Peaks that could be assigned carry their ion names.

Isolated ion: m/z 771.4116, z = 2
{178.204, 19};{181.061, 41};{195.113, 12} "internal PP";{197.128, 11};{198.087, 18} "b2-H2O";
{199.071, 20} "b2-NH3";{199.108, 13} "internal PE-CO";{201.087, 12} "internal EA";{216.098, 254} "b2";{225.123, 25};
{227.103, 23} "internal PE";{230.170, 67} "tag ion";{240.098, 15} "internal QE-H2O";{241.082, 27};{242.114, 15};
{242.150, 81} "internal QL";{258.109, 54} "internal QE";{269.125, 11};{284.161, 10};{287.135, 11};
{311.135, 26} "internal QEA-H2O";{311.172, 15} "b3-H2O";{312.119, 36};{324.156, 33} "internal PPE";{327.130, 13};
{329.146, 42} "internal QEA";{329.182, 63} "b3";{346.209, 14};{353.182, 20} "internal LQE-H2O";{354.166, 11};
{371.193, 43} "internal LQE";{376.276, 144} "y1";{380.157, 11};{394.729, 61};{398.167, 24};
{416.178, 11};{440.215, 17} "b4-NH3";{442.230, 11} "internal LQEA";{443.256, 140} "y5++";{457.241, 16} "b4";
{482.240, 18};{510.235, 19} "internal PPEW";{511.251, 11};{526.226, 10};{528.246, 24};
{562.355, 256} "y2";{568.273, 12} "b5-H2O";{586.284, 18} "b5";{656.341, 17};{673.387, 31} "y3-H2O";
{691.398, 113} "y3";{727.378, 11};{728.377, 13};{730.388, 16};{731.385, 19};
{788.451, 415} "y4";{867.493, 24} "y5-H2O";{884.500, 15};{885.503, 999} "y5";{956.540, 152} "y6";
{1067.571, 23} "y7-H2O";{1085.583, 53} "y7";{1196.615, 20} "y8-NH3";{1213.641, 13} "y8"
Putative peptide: SQLQEAPPEWK(+229.16)
Probability correct: 0.99
Competing matches: -
Theoretical neutral mass: 1540.8088 Da
Backbone bonds with an ion: 9 of 10
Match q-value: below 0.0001
Protein match: Fibrinogen alpha chain (Fga, E9PV24)
Protein positions: 240-250
Protein's organism: Mus musculus

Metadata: The sample material stems from Mus musculus. Experimental condition: run type: fraction series; material: liver; genotype: Hlcs floxed; time: 24 h fasted; tmt mix: eGFP-injected control and iCre-injected Hlcs liver knockout; fraction: 12. Digestion protease: trypsin. Instrument = Orbitrap Fusion Lumos; fragmentation = HCD.